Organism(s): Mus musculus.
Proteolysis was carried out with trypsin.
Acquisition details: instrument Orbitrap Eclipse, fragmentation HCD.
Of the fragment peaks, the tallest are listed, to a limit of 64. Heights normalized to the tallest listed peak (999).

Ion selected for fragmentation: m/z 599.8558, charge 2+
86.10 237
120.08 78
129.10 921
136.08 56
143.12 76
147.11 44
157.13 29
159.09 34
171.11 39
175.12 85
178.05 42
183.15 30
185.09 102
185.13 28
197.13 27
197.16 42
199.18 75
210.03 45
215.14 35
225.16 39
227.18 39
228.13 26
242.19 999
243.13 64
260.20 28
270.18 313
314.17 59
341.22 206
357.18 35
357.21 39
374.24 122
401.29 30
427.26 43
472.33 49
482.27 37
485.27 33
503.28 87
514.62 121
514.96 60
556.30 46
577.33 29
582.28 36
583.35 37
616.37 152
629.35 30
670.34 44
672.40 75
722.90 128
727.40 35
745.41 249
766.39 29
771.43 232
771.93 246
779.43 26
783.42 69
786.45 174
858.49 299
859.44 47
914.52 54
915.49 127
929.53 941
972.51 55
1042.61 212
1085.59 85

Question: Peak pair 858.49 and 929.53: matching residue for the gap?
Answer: gap=71.04; residue=alanine (A); residue mass=71.04

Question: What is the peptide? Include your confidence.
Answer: (cam)-VLAIELENLK
P(correct): 85%

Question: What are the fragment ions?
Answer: [(242.19, "a2"), (929.53, "y8"), (129.10, "a1"), (270.18, "b2"), (858.49, "y7"), (745.41, "y6"), (86.10, "immonium L/I"), (1042.61, "y9"), (341.22, "b3"), (616.37, "y5"), (374.24, "y3"), (503.28, "y4"), (243.13, "internal IE"), (314.17, "internal AIE"), (147.11, "y1"), (427.26, "internal LAIE"), (357.21, "y3-NH3"), (583.35, "b5"), (727.40, "y6-H2O"), (357.18, "internal LEN"), (215.14, "internal IE-CO"), (485.27, "y4-H2O"), (157.13, "internal LA-CO"), (260.20, "y2"), (185.13, "internal LA"), (228.13, "internal NL")]

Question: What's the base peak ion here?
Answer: The ion observed at m/z 242.19 is a2. It represents the first 2 residues (VL), charge 1+, minus CO.